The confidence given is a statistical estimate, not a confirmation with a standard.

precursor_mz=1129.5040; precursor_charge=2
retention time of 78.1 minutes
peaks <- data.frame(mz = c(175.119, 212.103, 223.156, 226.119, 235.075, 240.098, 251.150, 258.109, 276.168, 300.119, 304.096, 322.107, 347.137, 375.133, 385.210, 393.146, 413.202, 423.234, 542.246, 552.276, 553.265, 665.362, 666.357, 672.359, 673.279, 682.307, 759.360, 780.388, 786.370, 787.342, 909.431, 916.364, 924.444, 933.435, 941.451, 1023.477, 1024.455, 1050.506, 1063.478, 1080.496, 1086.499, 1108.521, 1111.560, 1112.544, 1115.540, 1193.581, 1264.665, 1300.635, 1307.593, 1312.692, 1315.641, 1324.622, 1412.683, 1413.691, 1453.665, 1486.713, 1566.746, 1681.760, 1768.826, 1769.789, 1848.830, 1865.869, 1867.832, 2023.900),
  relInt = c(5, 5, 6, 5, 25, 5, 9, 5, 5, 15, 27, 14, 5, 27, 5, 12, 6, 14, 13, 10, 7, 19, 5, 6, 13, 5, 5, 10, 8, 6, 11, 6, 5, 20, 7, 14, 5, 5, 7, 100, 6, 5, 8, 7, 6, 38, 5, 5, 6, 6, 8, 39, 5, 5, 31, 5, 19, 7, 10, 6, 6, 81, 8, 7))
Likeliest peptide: SM(+15.99)SAPSDLEMIGNEDLEFTR, near certain, 99%
Modified residues: oxidation on M2
Theoretical neutral mass: 2256.9879 Da
Precursor mass error: +2.5 ppm
Matched intensity: 73%
Bond coverage: 17 of 19
From protein: HECT domain E3 ubiquitin protein ligase 4 (Hectd4, E9Q2E4)
Location: 1528-1547
Taxon: Mus musculus
Labelled peaks:
m/z 175.119: y1
m/z 276.168: y2
m/z 423.234: y3
m/z 552.276: y4
m/z 665.362: y5
m/z 780.388: y6
m/z 909.431: y7
m/z 1023.477: y8
m/z 1080.496: y9
m/z 1193.581: y10
m/z 1324.622: y11
m/z 1453.665: y12
m/z 1566.746: y13
m/z 1681.760: y14
m/z 1865.869: y16
m/z 933.435: y16^2
m/z 235.075: b2
m/z 322.107: b3
m/z 393.146: b4
m/z 1063.478: y9-NH3
m/z 1307.593: y11-NH3
m/z 1848.830: y16-NH3
m/z 258.109: b3-CH4SO
m/z 304.096: b3-H2O
m/z 375.133: b4-H2O
m/z 916.364: b9-H2O
m/z 300.119: internal-PSD
m/z 413.202: internal-PSDL
m/z 542.246: internal-PSDLE

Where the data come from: Sample: Mus musculus. Sample details: strain: NRAS-mutated mouse melanoma cells; material: cultured melanoma cells; medium: HAM F-12 with 10% fetal bovine serum; extract: anti-ARAF immunoprecipitation, on-bead tryptic digest. The protease here was trypsin. These are HCD spectra acquired on Q Exactive HF-X.